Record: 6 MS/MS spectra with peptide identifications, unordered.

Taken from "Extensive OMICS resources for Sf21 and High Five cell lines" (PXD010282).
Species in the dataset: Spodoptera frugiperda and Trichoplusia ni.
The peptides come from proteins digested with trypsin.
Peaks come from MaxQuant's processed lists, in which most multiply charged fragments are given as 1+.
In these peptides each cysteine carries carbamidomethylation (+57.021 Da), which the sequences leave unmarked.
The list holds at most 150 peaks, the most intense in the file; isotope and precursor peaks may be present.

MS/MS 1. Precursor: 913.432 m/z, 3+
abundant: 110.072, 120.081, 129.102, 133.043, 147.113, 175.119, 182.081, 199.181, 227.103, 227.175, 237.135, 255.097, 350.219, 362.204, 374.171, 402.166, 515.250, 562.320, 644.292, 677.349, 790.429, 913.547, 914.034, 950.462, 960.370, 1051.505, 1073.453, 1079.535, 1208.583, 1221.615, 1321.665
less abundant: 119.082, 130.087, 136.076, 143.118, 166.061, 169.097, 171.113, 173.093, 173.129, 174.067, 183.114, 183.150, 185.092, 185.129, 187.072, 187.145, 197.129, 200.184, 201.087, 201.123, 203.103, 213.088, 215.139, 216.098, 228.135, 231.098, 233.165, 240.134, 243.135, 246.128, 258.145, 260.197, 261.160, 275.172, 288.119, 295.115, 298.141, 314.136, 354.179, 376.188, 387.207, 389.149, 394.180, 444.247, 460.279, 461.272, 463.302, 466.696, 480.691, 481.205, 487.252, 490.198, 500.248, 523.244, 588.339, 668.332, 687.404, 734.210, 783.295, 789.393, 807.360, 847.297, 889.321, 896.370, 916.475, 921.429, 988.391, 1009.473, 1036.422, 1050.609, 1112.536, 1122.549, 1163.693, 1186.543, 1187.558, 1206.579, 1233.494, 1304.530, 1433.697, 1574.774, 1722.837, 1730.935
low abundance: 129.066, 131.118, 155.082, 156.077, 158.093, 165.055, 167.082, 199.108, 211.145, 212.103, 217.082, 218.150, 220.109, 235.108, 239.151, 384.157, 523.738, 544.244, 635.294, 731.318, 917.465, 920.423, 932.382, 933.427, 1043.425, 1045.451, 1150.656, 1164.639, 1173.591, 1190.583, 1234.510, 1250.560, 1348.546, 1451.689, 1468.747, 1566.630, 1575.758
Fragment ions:
199.181: a2
362.204: y3
147.113: y1
1051.505: y9
950.462: y8
129.102: y1-H2O
960.370: b7
677.349: y6
133.043: imm(C(cam))
790.429: y7
1073.453: b8
644.292: b10 2+
227.175: b2
110.072: imm(H)
1221.615: y11
562.320: y5
258.145: y2-NH3
1433.697: y13-H2O
130.087: y1-NH3
480.691: b7 2+
288.119: int(TEG)
1186.543: b9
275.172: y2
1122.549: b9-CH4SO
200.184: a2 iso1
461.272: y4
389.149: int(CLD)
896.370: b7-CH4SO
387.207: b3
444.247: y4-NH3
490.198: int(TCLD)
173.093: y3-NH3 2+
933.427: y8-NH3
932.382: a7
635.294: b10-H2O 2+
ID: ILCCM[+15.9949]EHILTTEGLTCLDTVSQK, high, 99%
Matched intensity: 36% | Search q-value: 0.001 | Measured neutral mass: 2737.274 Da

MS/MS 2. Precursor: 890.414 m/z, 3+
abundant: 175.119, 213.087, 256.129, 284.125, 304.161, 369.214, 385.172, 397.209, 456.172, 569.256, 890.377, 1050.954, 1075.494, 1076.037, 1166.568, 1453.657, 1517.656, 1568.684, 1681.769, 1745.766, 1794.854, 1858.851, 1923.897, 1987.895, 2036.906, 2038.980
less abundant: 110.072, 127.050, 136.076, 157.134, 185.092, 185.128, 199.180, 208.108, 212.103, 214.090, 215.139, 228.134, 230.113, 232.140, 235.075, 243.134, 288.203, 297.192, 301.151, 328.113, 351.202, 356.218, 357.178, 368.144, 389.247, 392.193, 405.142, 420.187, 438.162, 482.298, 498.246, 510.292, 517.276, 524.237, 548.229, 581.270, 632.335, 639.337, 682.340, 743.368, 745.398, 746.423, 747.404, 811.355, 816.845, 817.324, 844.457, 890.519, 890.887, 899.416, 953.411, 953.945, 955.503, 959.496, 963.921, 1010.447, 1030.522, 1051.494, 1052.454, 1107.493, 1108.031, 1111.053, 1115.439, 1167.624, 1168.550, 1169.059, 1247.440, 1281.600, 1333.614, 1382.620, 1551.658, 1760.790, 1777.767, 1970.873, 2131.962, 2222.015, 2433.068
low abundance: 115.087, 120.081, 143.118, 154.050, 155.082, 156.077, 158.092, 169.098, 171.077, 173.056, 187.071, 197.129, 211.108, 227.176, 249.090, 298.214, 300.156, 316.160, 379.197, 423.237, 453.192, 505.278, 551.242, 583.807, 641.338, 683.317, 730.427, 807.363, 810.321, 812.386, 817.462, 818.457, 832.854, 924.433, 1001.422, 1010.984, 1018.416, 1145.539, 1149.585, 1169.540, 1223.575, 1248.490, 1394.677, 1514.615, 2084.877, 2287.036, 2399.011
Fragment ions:
1453.657: y13-CH4SO
1923.897: y17-CH4SO
284.125: int(PDA)
1794.854: y16-CH4SO
1681.769: y15-CH4SO
1568.684: y14-CH4SO
1987.895: y17
1517.656: y13
456.172: b5
385.172: int(PEAS)
175.119: y1
569.256: b6
1858.851: y16
397.209: int(PDAL)
1745.766: y15
816.845: y14 2+
517.276: y5-CH4SO
682.340: b7
510.292: int(PDALL)
1970.873: y17-NH3
110.072: imm(H)
212.103: y3 2+
1382.620: y12-CH4SO
743.368: y7-CH4SO
356.218: int(LLE)
639.337: int(PDALLE)
581.270: y5
328.113: int(DPD)
438.162: b5-H2O
300.156: int(DAL)
807.363: y7
158.092: y1-NH3
551.242: b6-H2O
173.056: b2
298.214: int(ALL)
ID: GDPDALLELLDACGHERPEASTM[+15.9949]R, fairly high, 90%
Matched intensity: 46% | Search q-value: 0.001 | Measured neutral mass: 2668.220 Da

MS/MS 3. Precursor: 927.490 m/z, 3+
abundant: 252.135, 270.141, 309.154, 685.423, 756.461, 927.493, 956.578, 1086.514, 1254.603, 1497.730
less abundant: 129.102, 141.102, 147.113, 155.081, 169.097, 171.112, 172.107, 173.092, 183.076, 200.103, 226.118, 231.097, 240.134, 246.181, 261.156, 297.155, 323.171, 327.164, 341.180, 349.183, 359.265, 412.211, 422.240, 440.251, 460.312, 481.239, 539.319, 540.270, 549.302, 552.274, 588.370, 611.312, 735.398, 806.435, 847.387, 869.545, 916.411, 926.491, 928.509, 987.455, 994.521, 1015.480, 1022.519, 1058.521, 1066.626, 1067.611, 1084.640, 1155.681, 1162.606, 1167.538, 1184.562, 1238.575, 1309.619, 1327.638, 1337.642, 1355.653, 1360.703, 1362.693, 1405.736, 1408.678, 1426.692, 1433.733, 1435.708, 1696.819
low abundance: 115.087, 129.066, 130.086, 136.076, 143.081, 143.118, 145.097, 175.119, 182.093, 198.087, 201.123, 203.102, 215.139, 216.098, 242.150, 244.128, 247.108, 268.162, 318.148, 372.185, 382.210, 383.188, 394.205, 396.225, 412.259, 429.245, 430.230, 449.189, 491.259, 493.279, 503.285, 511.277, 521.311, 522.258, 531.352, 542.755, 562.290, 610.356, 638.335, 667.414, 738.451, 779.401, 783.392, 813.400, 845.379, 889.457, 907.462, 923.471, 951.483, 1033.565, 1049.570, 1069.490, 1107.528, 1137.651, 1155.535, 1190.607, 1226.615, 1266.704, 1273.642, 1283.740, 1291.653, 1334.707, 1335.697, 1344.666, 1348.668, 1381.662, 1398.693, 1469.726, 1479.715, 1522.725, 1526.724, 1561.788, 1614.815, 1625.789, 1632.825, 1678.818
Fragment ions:
685.423: y7
1086.514: b10
756.461: y8
956.578: y10
927.493: prec 3+
1254.603: b12
1497.730: b15
869.545: y9
200.103: int(AQ)
1426.692: b14
1355.653: b13
1337.642: b13-H2O
1408.678: b14-H2O
327.164: int(PGAT)
440.251: int(PGATI)
1155.681: y12
1022.519: b10-CH4SO
226.118: int(APG)
1084.640: y11
1067.611: y11-NH3
341.180: int(APAT)
1015.480: b9
147.113: y1
460.312: y4
847.387: b7
1696.819: b17
169.097: int(PA)
539.319: int(PGATIV)
246.181: y2
129.102: y1-H2O
1058.521: a10
359.265: y3
173.092: int(AT)
1433.733: b15-CH4SO
171.112: b2
155.081: int(PG)
1066.626: y11-H2O
240.134: int(PAA)
1362.693: b14-CH4SO
588.370: y6
297.155: int(APGA)
172.107: int(AQ-CO)
141.102: int(PA-CO)
318.148: b3
1632.825: b17-CH4SO
783.392: b7-CH4SO
1266.704: y13-NH3
372.185: int(TAAQ)
201.123: int(SI)
667.414: y7-H2O
244.128: int(ATA)
1226.615: a12
130.086: y1-NH3
1479.715: b15-H2O
1291.653: b13-CH4SO
1469.726: a15
1190.607: b12-CH4SO
1283.740: y13
198.087: int(QS-H2O)
1069.490: b10-NH3
216.098: int(QS)
115.087: int(AA-CO)
143.081: int(AA)
143.118: a2
813.400: b16 2+
1398.693: a14
951.483: b9-CH4SO
531.352: y5
1678.818: b17-H2O
215.139: int(TI)
1625.789: b16
449.189: b4
1561.788: b16-CH4SO
1137.651: y12-H2O
738.451: y8-H2O
129.066: int(GA)
145.097: int(AT-CO)
ID: VAM[+15.9949]MQNRPAAPATAAQAQSIAPGATIVK, fairly high, 90%; alternatively VAMM[+15.9949]QNRPAAPATAAQAQSIAPGATIVK, very low, 5%
Matched intensity: 66% | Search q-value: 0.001 | Protein match: Host cell factor 1 (LOC118270951, A0A2H1WX93) | Location: 764-791 | Species: Spodoptera frugiperda | Measured neutral mass: 2779.448 Da

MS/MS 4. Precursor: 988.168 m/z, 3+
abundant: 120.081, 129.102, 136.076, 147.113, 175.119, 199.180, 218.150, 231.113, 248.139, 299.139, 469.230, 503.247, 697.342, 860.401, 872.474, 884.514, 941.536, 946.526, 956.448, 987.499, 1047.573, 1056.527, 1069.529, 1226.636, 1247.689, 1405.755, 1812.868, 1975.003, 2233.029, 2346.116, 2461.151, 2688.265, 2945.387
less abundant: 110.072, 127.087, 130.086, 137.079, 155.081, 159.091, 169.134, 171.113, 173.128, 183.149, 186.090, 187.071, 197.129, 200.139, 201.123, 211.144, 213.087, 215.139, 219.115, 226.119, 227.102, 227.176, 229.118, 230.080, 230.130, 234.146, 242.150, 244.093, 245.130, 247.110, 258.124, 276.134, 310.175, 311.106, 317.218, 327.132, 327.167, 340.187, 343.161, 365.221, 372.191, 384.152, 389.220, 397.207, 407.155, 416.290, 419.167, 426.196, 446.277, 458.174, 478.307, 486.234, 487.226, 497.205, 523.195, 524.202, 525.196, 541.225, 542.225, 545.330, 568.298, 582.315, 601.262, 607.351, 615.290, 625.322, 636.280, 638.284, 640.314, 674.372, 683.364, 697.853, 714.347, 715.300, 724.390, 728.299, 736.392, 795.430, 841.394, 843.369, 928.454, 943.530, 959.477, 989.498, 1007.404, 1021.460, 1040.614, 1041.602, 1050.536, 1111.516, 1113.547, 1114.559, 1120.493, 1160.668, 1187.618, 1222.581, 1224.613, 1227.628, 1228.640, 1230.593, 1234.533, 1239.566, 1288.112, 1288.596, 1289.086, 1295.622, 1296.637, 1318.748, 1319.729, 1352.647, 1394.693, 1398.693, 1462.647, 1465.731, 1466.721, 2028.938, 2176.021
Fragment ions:
136.076: imm(Y)
120.081: imm(F)
941.536: y9
1069.529: b9
469.230: int(PIEE)
129.102: y1-H2O
884.514: y8
199.180: a2
147.113: y1
218.150: y2
956.448: b8
340.187: int(LPE)
1295.622: b11
1465.731: b13
110.072: imm(H)
227.176: b2
201.123: y2-NH3
2176.021: b19
1040.614: y10
130.086: y1-NH3
317.218: y3
674.372: y6
1187.618: y11
397.207: int(PEVA)
697.853: b12 2+
416.290: y4
137.079: imm(Y) iso1
1394.693: b12
545.330: y5
928.454: a8
200.139: y2-H2O
568.298: int(PIEEV)
458.174: int(FYM[+15.9949])
ID: ILQGEYDHLPEVAFYM[+15.9949]VGPIEEVVAK, high, 99%
Matched intensity: 27% | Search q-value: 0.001 | Measured neutral mass: 2961.482 Da

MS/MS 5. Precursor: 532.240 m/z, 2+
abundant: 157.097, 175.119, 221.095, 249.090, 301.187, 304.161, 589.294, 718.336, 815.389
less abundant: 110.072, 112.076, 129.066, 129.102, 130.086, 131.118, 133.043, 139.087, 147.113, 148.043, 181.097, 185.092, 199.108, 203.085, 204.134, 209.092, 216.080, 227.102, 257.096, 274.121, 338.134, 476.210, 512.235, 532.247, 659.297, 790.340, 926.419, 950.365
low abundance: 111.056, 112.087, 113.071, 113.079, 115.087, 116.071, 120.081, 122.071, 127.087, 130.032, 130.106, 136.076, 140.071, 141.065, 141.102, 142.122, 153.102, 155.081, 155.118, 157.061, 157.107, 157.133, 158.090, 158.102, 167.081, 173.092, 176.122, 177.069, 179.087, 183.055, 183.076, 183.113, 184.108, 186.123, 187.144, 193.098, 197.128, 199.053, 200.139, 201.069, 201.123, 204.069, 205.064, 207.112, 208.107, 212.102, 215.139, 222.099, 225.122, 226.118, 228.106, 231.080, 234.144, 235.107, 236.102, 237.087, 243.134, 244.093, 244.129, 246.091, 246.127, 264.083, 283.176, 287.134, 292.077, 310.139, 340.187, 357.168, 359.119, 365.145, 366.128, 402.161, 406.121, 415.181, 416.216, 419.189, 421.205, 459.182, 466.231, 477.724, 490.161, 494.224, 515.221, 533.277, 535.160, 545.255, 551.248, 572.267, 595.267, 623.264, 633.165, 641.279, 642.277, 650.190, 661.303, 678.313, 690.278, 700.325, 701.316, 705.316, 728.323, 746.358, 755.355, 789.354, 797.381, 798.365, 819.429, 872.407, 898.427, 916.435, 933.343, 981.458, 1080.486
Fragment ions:
815.389: y7
304.161: y2
589.294: y5
221.095: a2
175.119: y1
718.336: y6
249.090: b2
476.210: y4
227.102: int(PE)
199.108: int(TP)
209.092: int(PE-H2O)
181.097: int(TP-H2O)
512.235: int(PELGD)
185.092: b2-CH4SO
700.325: y6-H2O
340.187: int(PEL)
797.381: y7-H2O
798.365: y7-NH3
287.134: y2-NH3
158.090: y1-NH3
916.435: y8
898.427: y8-H2O
215.139: int(EL-CO)
572.267: y5-NH3
222.099: a2 iso1
419.189: y3
228.106: int(PE) iso1
415.181: int(ELGD)
701.316: y6-NH3
459.182: y4-NH3
231.080: b2-H2O
112.087: imm(R-NH3)
157.107: y1-H2O
225.122: int(EL-H2O)
243.134: int(EL)
402.161: y3-NH3
176.122: y1 iso1
641.279: int(PELGDE)
ID: M[+15.9949]TPELGDER, high, 99%
Matched intensity: 49% | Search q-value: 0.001 | Measured neutral mass: 1062.465 Da

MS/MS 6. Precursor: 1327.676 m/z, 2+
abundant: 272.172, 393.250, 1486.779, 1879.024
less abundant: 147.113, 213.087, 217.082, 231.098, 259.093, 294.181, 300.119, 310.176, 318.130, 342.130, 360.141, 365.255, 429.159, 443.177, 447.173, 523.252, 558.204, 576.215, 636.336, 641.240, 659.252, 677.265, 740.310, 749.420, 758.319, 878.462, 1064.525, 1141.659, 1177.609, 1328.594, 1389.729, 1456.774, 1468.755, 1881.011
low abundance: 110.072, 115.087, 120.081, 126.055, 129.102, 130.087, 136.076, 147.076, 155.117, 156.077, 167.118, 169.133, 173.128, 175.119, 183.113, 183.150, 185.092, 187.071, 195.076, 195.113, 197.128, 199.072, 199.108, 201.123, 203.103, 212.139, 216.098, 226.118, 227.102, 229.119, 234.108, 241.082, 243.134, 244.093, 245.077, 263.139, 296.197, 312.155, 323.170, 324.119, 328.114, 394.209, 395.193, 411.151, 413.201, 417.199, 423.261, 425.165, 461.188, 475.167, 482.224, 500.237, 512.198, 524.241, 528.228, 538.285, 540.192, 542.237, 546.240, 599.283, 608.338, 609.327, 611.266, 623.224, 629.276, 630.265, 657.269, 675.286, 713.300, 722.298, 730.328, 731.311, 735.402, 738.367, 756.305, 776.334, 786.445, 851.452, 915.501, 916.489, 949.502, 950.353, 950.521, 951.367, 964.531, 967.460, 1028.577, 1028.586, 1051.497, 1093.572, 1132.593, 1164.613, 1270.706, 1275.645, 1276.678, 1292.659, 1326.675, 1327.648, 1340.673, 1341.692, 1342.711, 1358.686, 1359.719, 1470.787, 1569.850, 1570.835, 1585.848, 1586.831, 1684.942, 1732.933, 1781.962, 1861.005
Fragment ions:
1486.779: y13
1879.024: y17
393.250: int(VPPV)
294.181: int(VPP)
659.252: b6-H2O
231.098: int(TE)
758.319: b7-H2O
636.336: int(PPQAEI)
360.141: int(TEE)
558.204: b5-H2O
342.130: int(TEE-H2O)
213.087: int(TE-H2O)
300.119: b3-H2O
429.159: b4-H2O
217.082: b2
447.173: b4
523.252: int(PPQAE)
318.130: b3
1389.729: y12
310.176: y2
259.093: int(EE)
576.215: b5
147.113: y1
677.265: b6
197.128: int(VP)
136.076: imm(Y)
738.367: y6
851.452: y7
1781.962: y16
1585.848: y14
226.118: int(PQ)
609.327: y5
201.123: int(TV)
129.102: y1-H2O
296.197: int(PVV)
1164.613: y10
475.167: int(DTEE)
323.170: int(PPQ)
203.103: int(TE-CO)
130.087: y1-NH3
423.261: y3
776.334: b7
195.113: int(PP)
199.072: b2-H2O
461.188: int(TEET)
183.113: int(TV-H2O)
394.209: int(PPQA)
538.285: y4
169.133: int(VP-CO)
1093.572: y9
964.531: y8
241.082: int(EE-H2O)
167.118: int(PP-CO)
173.128: int(TV-CO)
1275.645: y11-NH3
1051.497: b10-H2O
229.119: int(DL)
243.134: int(EI)
187.071: int(AD)
1861.005: y17-H2O
ID: TDTEETVPPVVPPQAEIIEADLYK, high, 99%
Matched intensity: 62% | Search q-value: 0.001 | Protein match: Uncharacterized protein LOC118273163 isoform X1 (LOC118273163, A0A9R0EMX9) | Location: 50-73 | Species: Spodoptera frugiperda | Measured neutral mass: 2653.337 Da